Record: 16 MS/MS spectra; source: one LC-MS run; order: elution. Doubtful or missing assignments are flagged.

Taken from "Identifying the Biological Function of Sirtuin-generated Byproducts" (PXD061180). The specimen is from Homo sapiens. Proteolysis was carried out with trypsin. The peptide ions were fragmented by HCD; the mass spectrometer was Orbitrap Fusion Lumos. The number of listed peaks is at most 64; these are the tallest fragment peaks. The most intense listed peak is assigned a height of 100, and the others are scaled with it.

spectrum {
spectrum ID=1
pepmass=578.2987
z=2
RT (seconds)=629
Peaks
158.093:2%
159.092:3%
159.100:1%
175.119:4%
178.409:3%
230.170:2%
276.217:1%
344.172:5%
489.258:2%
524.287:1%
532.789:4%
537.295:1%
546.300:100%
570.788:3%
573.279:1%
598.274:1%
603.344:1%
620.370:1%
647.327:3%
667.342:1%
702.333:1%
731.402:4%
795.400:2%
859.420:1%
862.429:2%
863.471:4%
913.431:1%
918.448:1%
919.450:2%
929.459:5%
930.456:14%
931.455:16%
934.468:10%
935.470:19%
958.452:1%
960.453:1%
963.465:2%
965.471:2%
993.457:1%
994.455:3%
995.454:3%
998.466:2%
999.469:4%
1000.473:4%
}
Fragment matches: 175.119 y(1), 489.258 y(3), 647.327 y(5), 667.342 b(4), 795.400 b(5), 158.093 y(1)-NH3, 344.172 y(2)-NH3, 573.279 y(4)-NH3, 603.344 b(4)-CH4SO, 731.402 b(5)-CH4SO, 963.465 b(6)-H2O, 546.300 prec-CH4SO++, 159.092 imm W
Suggested sequence: (+304.21)-GM(+15.99)GTQWR (more likely than not, 70%); something unlisted (less likely, 30%)

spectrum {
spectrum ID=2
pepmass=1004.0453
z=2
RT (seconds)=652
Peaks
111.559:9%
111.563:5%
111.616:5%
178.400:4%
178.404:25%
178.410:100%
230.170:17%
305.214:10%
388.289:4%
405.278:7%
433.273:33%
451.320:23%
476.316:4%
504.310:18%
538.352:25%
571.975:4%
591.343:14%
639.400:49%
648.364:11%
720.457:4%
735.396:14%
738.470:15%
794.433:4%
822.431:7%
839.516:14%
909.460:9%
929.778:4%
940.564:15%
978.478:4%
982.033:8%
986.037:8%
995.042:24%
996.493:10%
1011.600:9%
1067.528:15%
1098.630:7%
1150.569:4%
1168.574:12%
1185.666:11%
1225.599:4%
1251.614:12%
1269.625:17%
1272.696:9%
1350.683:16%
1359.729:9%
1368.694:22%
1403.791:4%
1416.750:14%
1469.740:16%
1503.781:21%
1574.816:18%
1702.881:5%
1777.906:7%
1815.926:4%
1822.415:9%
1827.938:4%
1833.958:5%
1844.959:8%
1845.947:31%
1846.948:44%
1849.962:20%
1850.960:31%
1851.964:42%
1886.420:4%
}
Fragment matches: 451.320 y(1), 538.352 y(2), 639.400 y(3), 738.470 y(4), 839.516 y(5), 940.564 y(6), 1011.600 y(7), 1098.630 y(8), 1185.666 y(9), 1272.696 y(10), 1359.729 y(11), 1416.750 y(12), 1503.781 y(13), 1574.816 y(14), 433.273 b(1), 504.310 b(2), 591.343 b(3), 648.364 b(4), 735.396 b(5), 822.431 b(6), 909.460 b(7), 996.493 b(8), 1067.528 b(9), 1168.574 b(10), 1269.625 b(11), 1368.694 b(12), 1469.740 b(13), 720.457 y(4)-H2O, 978.478 b(8)-H2O, 1150.569 b(10)-H2O, 1251.614 b(11)-H2O, 1350.683 b(12)-H2O, 405.278 a(1), 476.316 a(2), 794.433 a(6), 995.042 prec-H2O++, 305.214 whole tag
Suggested sequence: (+304.21)-QASGSSSSATTVTSK(+304.21) (almost certain, 99%)

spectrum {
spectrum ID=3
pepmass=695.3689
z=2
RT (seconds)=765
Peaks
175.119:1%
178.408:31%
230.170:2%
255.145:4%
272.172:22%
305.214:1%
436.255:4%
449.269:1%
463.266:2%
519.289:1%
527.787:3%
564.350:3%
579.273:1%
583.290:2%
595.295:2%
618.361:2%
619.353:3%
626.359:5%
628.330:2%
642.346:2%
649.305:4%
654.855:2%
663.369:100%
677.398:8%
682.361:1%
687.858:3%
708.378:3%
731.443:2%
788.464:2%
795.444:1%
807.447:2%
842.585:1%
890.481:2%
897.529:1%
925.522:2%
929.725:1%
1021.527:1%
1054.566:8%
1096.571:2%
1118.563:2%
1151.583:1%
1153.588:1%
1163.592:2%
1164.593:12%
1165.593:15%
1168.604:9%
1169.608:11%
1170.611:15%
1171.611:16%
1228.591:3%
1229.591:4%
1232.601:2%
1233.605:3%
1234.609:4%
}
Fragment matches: 175.119 y(1), 272.172 y(2), 595.295 y(5), 708.378 y(6), 807.447 y(7), 436.255 b(1), 583.290 b(2), 682.361 b(3), 795.444 b(4), 1118.563 b(7), 255.145 y(2)-NH3, 890.481 y(8)-CH4SO, 519.289 b(2)-CH4SO, 618.361 b(3)-CH4SO, 731.443 b(4)-CH4SO, 788.464 b(5)-CH4SO, 925.522 b(6)-CH4SO, 1054.566 b(7)-CH4SO, 663.369 prec-CH4SO++, 305.214 whole tag
Suggested sequence: (+304.21)-MM(+15.99)VLGHEPR (more likely than not, 80%); something unlisted (less likely, 20%)

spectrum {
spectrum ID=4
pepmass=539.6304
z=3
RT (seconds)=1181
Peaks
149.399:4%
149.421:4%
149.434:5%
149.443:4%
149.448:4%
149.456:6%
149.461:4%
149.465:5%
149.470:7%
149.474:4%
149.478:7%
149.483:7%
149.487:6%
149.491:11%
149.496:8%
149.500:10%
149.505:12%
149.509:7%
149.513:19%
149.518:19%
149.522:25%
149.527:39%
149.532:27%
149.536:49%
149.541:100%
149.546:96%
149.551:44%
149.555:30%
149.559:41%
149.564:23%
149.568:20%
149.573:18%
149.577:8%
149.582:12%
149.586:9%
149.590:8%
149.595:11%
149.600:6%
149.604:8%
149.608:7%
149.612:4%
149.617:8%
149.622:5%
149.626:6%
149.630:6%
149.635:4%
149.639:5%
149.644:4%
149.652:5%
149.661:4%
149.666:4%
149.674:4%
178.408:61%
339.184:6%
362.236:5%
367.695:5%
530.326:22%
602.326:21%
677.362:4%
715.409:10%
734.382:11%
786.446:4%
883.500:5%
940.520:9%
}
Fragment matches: 602.326 y(6), 715.409 y(7), 786.446 y(8), 883.500 y(9), 940.520 y(10), 362.236 b(1), 530.326 b(3), 677.362 b(4), 734.382 b(5)
Suggested sequence: (+304.21)-GPAM(+15.99)GPALGAGIER (highly likely, 90%)

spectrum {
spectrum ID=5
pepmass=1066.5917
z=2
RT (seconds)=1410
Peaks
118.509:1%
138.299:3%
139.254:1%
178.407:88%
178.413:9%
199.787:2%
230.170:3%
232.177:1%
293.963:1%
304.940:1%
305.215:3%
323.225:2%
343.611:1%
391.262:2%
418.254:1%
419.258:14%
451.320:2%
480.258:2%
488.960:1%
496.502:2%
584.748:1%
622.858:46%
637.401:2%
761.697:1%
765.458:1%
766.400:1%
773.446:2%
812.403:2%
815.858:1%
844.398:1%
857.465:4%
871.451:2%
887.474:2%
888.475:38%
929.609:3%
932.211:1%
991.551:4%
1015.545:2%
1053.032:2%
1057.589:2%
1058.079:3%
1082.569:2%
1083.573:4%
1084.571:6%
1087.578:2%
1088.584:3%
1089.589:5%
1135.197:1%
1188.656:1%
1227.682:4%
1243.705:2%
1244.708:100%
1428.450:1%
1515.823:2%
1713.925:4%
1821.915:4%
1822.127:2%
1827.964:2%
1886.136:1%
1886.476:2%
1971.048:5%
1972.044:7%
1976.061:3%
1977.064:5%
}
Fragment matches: 451.320 y(1), 637.401 y(2), 765.458 y(3), 991.551 y(5), 1244.708 y(7), 622.858 y(7)++, 1515.823 y(10), 1713.925 y(12), 857.465 y(12)++, 419.258 b(1), 773.446 b(5), 888.475 b(6), 1227.682 y(7)-NH3, 871.451 b(6)-NH3, 391.262 a(1), 1057.589 prec-H2O++, 1058.079 prec-NH3++, 480.258 int. PRPE, 305.215 whole tag
Suggested sequence: (+304.21)-NPTGVDPRPEQWK(+304.21) (almost certain, 99%)

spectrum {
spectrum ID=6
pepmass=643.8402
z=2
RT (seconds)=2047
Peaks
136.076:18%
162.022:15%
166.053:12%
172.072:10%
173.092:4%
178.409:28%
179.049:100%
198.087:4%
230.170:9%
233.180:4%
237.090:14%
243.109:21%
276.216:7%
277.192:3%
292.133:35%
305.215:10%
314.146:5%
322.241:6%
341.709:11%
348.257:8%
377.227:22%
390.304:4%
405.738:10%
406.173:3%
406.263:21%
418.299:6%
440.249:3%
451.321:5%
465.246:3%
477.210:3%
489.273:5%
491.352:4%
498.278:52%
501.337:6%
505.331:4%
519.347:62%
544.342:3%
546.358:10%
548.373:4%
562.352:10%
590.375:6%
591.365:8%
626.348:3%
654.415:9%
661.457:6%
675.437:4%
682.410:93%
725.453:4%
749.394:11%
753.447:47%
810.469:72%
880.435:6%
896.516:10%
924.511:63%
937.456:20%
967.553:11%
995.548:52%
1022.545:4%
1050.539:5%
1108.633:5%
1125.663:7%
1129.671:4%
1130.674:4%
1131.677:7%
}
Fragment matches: 179.049 y(1), 292.133 y(2), 477.210 y(4), 406.263 b(1), 519.347 b(2), 682.410 b(3), 753.447 b(4), 810.469 b(5), 924.511 b(6), 995.548 b(7), 1108.633 b(8), 501.337 b(2)-H2O, 491.352 a(2), 654.415 a(3), 725.453 a(4), 896.516 a(6), 967.553 a(7), 172.072 int. GN, 243.109 int. AGN, 314.146 int. AGNA, 406.173 int. YAGN, 136.076 imm Y, 305.215 whole tag
Suggested sequence: (+304.21)-TIYAGNALC(+57.02) (almost certain, 99%)

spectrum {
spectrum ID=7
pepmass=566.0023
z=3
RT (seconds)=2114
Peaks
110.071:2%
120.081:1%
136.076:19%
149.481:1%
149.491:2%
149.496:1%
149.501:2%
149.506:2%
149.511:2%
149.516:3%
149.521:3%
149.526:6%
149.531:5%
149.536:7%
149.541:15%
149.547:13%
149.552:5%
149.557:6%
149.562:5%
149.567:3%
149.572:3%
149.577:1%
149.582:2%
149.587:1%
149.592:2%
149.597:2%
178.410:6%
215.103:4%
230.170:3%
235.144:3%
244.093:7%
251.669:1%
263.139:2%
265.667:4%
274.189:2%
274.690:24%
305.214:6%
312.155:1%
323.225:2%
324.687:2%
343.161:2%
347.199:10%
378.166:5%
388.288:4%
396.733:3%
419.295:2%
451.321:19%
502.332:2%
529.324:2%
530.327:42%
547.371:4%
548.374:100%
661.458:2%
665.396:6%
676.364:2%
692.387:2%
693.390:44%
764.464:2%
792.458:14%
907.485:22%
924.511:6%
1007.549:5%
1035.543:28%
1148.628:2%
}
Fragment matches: 451.321 y(1), 548.374 y(2), 274.690 y(2)++, 661.458 y(3), 530.327 b(2), 693.390 b(3), 792.458 b(4), 907.485 b(5), 1035.543 b(6), 1148.628 b(7), 676.364 b(3)-NH3, 502.332 a(2), 665.396 a(3), 764.464 a(4), 1007.549 a(6), 215.103 int. VD, 235.144 int. YV-CO, 244.093 int. DQ, 263.139 int. YV, 343.161 int. VDQ, 378.166 int. YVD, 136.076 imm Y, 305.214 whole tag
Suggested sequence: (+304.21)-PQYVDQIPK(+304.21) (almost certain, 99%)

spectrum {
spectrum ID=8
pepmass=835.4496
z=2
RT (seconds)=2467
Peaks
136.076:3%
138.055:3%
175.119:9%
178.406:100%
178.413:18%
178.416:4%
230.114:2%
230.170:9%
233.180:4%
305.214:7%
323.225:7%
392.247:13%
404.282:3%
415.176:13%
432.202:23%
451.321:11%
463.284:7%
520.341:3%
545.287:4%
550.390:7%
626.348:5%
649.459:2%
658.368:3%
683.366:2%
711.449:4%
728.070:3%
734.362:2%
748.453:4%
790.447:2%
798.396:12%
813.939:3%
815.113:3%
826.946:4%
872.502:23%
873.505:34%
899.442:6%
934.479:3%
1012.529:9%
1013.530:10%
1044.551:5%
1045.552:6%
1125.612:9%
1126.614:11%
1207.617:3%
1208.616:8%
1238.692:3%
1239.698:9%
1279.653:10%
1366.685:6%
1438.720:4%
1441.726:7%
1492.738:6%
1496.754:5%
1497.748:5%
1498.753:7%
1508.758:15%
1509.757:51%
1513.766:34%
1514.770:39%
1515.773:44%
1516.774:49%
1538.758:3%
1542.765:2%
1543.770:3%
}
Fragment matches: 175.119 y(1), 432.202 y(3), 545.287 y(4), 658.368 y(5), 872.502 y(7), 1044.551 y(9), 1207.617 y(10), 392.247 b(1), 463.284 b(2), 626.348 b(3), 683.366 b(4), 798.396 b(5), 899.442 b(6), 1012.529 b(7), 1125.612 b(8), 1238.692 b(9), 415.176 y(3)-NH3, 136.076 imm Y, 305.214 whole tag, 1013.530 b(7) isotope, 1045.552 y(9) isotope, 1126.614 b(8) isotope
Suggested sequence: (+304.21)-SAYGDTIIIPC(+57.02)R (almost certain, 99%)

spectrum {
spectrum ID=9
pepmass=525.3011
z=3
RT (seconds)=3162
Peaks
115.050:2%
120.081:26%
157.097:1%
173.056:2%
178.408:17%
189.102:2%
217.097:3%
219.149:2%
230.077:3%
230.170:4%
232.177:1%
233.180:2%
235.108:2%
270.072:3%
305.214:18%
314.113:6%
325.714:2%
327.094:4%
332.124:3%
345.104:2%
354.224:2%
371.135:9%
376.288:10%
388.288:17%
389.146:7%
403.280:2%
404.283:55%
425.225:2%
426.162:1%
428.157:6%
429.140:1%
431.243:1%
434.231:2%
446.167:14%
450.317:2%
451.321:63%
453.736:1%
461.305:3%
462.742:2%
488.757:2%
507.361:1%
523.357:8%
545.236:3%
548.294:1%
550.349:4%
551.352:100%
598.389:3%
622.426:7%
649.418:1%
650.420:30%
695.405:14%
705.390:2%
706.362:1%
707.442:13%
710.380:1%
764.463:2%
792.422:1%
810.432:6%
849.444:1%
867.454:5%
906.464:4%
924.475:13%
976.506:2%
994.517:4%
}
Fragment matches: 451.321 y(1), 598.389 y(2), 695.405 y(3), 810.432 y(4), 867.454 y(5), 434.231 y(5)++, 924.475 y(6), 462.742 y(6)++, 404.283 b(1), 551.352 b(2), 650.420 b(3), 707.442 b(4), 764.463 b(5), 976.506 b(7), 792.422 y(4)-H2O, 849.444 y(5)-H2O, 425.225 y(5)-H2O++, 906.464 y(6)-H2O, 453.736 y(6)-H2O++, 376.288 a(1), 523.357 a(2), 622.426 a(3), 115.050 int. GG, 157.097 int. VG, 173.056 int. GD, 230.077 int. GGD, 270.072 int. GDD(-18.01), 327.094 int. GGDD(-18.01), 120.081 imm F, 305.214 whole tag
Suggested sequence: (+304.21)-VFVGGDD(-18.01)FK(+304.21) (more likely than not, 75%); (+304.21)-VFVGGD(-18.01)DFK(+304.21) (less likely, 10%)

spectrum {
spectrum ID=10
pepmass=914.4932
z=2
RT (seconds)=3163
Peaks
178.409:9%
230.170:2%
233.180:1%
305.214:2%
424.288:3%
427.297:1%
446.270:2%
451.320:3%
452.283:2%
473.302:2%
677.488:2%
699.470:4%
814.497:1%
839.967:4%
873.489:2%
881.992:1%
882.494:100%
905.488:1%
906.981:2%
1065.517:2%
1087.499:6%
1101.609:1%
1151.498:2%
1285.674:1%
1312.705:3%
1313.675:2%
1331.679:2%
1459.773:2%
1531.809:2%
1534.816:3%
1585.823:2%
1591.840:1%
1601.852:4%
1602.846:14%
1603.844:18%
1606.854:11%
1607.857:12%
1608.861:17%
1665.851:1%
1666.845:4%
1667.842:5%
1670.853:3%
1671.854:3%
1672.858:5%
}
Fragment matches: 451.320 y(1), 677.488 y(3), 814.497 y(4), 1101.609 y(7), 452.283 b(1), 1151.498 b(7), 1312.705 y(9)-CH4SO, 1087.499 b(7)-CH4SO, 1313.675 b(9)-CH4SO, 424.288 a(1), 882.494 prec-CH4SO++, 905.488 prec-H2O++, 305.214 whole tag
Suggested sequence: (+304.21)-FM(+15.99)QASEDLLK(+304.21) + a sodium ion in place of a proton (+21.982 Da) (site open) (about even, 40%); something unlisted (about even, 60%)

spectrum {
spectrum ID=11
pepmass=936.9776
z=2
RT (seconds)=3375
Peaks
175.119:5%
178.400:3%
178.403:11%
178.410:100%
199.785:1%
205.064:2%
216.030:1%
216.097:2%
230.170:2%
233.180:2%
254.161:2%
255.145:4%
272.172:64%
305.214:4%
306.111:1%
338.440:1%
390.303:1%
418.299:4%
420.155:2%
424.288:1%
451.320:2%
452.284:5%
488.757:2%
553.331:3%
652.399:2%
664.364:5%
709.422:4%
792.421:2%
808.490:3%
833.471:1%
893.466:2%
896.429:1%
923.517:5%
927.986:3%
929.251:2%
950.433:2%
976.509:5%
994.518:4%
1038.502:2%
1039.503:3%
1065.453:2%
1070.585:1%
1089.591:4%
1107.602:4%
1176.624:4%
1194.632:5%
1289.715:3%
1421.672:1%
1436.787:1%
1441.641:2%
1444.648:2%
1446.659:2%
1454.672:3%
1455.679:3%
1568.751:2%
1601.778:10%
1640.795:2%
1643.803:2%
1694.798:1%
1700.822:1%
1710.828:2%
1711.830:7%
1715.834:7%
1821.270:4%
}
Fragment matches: 175.119 y(1), 272.172 y(2), 950.433 y(9), 1065.453 y(10), 1421.672 y(14), 452.284 b(1), 553.331 b(2), 652.399 b(3), 709.422 b(4), 808.490 b(5), 923.517 b(6), 1070.585 b(7), 1601.778 b(13), 254.161 y(2)-H2O, 255.145 y(2)-NH3, 424.288 a(1), 305.214 whole tag
Suggested sequence: (+304.21)-FTVGVDFTGSNGDPR (almost certain, 99%)

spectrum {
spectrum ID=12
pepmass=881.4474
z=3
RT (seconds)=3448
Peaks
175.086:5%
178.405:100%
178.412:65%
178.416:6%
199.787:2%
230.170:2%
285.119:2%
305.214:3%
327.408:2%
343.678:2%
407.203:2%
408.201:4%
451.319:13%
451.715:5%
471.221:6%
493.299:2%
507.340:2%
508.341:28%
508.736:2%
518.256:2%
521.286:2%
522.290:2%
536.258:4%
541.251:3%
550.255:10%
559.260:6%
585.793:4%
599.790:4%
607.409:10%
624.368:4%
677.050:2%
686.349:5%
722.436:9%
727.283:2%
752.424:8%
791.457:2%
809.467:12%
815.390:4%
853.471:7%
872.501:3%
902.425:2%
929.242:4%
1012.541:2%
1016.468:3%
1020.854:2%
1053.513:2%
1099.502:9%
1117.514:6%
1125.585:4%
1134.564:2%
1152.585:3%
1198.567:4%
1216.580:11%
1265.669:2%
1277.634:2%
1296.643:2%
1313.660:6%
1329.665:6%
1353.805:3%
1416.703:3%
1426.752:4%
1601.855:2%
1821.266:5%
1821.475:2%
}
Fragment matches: 451.319 y(1), 508.341 y(2), 607.409 y(3), 722.436 y(4), 809.467 y(5), 1125.585 y(7), 1313.660 y(9), 1426.752 y(10), 686.349 b(3), 815.390 b(4), 902.425 b(5), 1016.468 b(7), 1117.514 b(8), 1216.580 b(9), 1329.665 b(10), 1416.703 b(11), 791.457 y(5)-H2O, 1296.643 y(9)-NH3, 1053.513 b(8)-CH4SO, 1099.502 b(8)-H2O, 1152.585 b(9)-CH4SO, 1198.567 b(9)-H2O, 1265.669 b(10)-CH4SO, 305.214 whole tag
Suggested sequence: (+304.21)-SFM(+15.99)ESGGTVLSTNW(+15.99)SDVGK(+304.21) (more likely than not, 75%); something unlisted (less likely, 25%)

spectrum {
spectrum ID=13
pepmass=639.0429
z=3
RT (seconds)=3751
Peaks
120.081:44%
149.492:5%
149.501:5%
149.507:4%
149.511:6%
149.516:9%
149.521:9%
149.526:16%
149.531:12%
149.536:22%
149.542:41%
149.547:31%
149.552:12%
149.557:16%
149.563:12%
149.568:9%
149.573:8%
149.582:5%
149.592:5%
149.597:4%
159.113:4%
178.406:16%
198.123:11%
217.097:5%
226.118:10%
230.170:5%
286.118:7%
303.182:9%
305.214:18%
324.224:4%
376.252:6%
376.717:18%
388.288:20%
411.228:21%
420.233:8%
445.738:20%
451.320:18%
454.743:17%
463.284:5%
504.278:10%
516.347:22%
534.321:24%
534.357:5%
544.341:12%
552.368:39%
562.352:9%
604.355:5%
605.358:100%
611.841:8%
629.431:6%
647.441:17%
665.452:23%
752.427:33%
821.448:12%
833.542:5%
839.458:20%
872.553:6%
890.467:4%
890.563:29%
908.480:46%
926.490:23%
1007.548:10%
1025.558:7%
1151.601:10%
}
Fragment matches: none
Suggested sequence: unknown

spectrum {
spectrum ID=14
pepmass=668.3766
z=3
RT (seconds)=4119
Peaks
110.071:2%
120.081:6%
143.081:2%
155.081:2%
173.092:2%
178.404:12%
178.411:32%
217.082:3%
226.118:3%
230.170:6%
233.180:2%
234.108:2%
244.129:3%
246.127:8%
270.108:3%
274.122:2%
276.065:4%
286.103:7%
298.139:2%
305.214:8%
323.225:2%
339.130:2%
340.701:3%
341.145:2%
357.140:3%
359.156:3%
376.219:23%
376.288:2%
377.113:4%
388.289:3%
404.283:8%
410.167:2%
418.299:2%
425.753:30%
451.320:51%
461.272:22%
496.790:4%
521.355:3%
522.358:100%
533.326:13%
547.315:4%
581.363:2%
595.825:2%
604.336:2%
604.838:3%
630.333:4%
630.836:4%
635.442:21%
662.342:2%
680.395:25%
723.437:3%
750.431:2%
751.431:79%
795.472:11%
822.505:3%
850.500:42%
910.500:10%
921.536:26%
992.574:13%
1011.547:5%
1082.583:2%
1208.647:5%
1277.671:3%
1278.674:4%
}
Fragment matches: 451.320 y(1), 522.358 y(2), 635.442 y(3), 795.472 y(4), 910.500 y(5), 1011.547 y(6), 1082.583 y(7), 404.283 b(1), 533.326 b(2), 680.395 b(3), 751.431 b(4), 850.500 b(5), 921.536 b(6), 992.574 b(7), 1208.647 b(9), 376.288 a(1), 723.437 a(4), 822.505 a(5), 143.081 int. AA, 155.081 int. AT-H2O, 173.092 int. AT, 217.082 int. TD, 226.118 int. AAT-H2O, 244.129 int. AAT, 246.127 int. C(+57.02)I-CO, 274.122 int. C(+57.02)I, 276.065 int. DC(+57.02), 359.156 int. AATD, 377.113 int. TDC(+57.02), 120.081 imm F, 305.214 whole tag
Suggested sequence: (+304.21)-VEFAVAATDC(+57.02)IAK(+304.21) (almost certain, 99%)

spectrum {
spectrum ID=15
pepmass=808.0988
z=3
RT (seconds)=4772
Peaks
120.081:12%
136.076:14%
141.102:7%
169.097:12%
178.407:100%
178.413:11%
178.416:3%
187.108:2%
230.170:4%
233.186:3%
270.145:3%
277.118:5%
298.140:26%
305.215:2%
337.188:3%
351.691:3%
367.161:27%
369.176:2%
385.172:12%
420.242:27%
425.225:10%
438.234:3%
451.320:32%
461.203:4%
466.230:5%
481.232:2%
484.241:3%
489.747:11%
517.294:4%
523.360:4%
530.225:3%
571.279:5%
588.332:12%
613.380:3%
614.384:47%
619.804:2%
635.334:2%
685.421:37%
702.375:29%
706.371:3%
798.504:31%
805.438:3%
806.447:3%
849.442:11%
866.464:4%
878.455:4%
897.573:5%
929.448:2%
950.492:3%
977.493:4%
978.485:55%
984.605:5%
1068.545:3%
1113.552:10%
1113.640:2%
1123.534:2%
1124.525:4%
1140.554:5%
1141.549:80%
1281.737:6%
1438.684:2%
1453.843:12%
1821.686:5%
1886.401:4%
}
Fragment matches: 451.320 y(1), 614.384 y(2), 685.421 y(3), 798.504 y(4), 897.573 y(5), 984.605 y(6), 1113.640 y(7), 1281.737 y(9), 420.242 b(1), 517.294 b(2), 588.332 b(3), 702.375 b(4), 849.442 b(5), 978.485 b(6), 1141.549 b(7), 1438.684 b(10), 1123.534 b(7)-H2O, 1124.525 b(7)-NH3, 950.492 a(6), 1113.552 a(7), 141.102 int. PA-CO, 169.097 int. PA, 187.108 int. SV, 277.118 int. FQ(+0.98), 298.140 int. PAE, 385.172 int. PAES, 461.203 int. Q(+0.98)YPA, 484.241 int. PAESV, 120.081 imm F, 136.076 imm Y, 305.215 whole tag
Suggested sequence: (+304.21)-DPANFQ(+0.98)YPAESVLAYK(+304.21) (almost certain, 99%)

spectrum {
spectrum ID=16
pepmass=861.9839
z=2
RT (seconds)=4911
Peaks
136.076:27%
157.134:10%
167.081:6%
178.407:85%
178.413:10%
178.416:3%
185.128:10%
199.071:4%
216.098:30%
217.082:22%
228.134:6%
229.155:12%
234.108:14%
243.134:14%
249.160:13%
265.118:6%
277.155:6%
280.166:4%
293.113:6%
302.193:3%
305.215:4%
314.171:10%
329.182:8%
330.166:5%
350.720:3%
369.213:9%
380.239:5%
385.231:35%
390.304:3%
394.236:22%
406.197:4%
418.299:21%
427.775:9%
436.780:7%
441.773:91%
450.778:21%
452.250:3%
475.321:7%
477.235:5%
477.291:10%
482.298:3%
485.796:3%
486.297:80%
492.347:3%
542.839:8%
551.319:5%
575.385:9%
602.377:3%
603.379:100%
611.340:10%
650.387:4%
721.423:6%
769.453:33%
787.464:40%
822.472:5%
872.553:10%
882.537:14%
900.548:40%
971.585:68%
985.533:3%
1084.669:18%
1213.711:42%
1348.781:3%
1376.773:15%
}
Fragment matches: 234.108 y(2), 418.299 b(1), 475.321 b(2), 603.379 b(3), 787.464 b(5), 900.548 b(6), 971.585 b(7), 1084.669 b(8), 1213.711 b(9), 1376.773 b(10), 216.098 y(2)-H2O, 217.082 y(2)-NH3, 329.182 y(3)-H2O, 330.166 y(3)-NH3, 769.453 b(5)-H2O, 882.537 b(6)-H2O, 390.304 a(1), 575.385 a(3), 872.553 a(6), 1348.781 a(10), 157.134 int. IA-CO, 185.128 int. IA, 228.134 int. IN, 243.134 int. LE, 249.160 int. YI-CO, 265.118 int. EY-CO, 277.155 int. YI, 293.113 int. EY, 314.171 int. ALE, 369.213 int. PSIA, 406.197 int. LEY, 477.235 int. ALEY, 482.298 int. PSIAL, 611.340 int. PSIALE, 136.076 imm Y, 305.215 whole tag
Suggested sequence: (+304.21)-IGQPSIALEYINT (almost certain, 99%)